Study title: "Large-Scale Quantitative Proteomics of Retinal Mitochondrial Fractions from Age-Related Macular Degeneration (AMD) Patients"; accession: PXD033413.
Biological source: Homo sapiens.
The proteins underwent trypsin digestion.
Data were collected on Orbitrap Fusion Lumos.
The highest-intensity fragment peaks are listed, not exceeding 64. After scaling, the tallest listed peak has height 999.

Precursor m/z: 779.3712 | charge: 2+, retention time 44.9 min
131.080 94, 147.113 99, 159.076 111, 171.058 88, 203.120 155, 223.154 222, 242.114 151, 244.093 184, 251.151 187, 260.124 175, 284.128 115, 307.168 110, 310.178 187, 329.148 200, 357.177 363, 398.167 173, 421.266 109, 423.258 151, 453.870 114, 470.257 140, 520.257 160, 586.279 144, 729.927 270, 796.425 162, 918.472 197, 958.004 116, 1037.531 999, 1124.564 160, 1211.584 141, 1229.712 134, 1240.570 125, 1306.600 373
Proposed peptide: SATSSSPGSPIHSLET (moderate, 75%) or SATSSSPGSPLHSLET (very low, 10%)
Measured neutral mass: 1556.728 Da
Assignments, assuming the first: 586.279 y_5; 796.425 y_7; 1037.531 y_10; 1124.564 y_11; 1211.584 y_12; 159.076 b_2; 260.124 b_3; 242.114 b_3-H2O; 329.148 b_4-H2O; 131.080 a_2